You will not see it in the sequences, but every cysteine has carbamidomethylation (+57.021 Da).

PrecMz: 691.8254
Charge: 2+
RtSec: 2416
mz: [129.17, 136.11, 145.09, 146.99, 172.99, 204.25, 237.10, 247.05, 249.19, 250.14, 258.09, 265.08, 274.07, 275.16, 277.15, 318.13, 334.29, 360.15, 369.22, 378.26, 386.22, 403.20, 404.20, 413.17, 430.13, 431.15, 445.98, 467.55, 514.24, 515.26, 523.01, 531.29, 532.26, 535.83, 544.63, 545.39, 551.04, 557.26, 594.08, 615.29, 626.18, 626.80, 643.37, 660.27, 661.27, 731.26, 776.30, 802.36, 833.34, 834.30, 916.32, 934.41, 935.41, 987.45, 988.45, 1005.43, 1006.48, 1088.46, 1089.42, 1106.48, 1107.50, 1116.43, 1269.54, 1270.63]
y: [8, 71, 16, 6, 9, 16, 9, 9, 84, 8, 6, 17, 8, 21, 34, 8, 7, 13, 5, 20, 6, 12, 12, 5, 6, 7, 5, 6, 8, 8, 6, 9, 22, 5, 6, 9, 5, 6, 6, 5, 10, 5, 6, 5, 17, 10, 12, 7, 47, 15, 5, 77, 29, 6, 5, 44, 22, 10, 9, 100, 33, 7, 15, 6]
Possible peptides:
- IYTATGDEQEAGK	99%
Modified residues: none | Molecular formula: C58H91N15O24 | Calculated monoisotopic mass: 1381.6361 Da | Error: +0.1 ppm | Matched intensity: 76% | Bond coverage: 11 of 12 | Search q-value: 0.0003 | Precursor neutral mass: 1381.636 Da
Explained peaks:
ion	m/z
y1+	146.99
y2+	204.25
y3+	275.16
y4+	404.20
y6+	661.27
y7+	776.30
y8+	833.34
y9+	934.41
y10+	1005.43
y11+	1106.48
y12+	1269.54
b2+	277.15
b3+	378.26
y1-H2O+	129.17
y3-NH3+	258.09
y4-H2O+	386.22
y5-H2O+	514.24
y5-NH3+	515.26
y6-H2O+	643.37
y9-H2O+	916.32
y10-H2O+	987.45
y11-H2O+	1088.46
b3-H2O+	360.15
b4-H2O+	431.15
a2+	249.19
y5+ or b5-H2O+	532.26
immonium Y	136.11
y8+ isotope	834.30
y9+ isotope	935.41
y10+ isotope	1006.48
y11+ isotope	1107.50
y12+ isotope	1270.63

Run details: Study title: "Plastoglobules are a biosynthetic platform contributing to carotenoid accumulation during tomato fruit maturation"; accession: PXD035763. Origin (species): Solanum lycopersicum. Sample details: strain: Micro-Tom; material: fruit plastoglobules. Cleavage enzyme: trypsin. Instrument for these spectra: Orbitrap Exploris 480. MS2 resolution: low (0.5 m/z tolerance).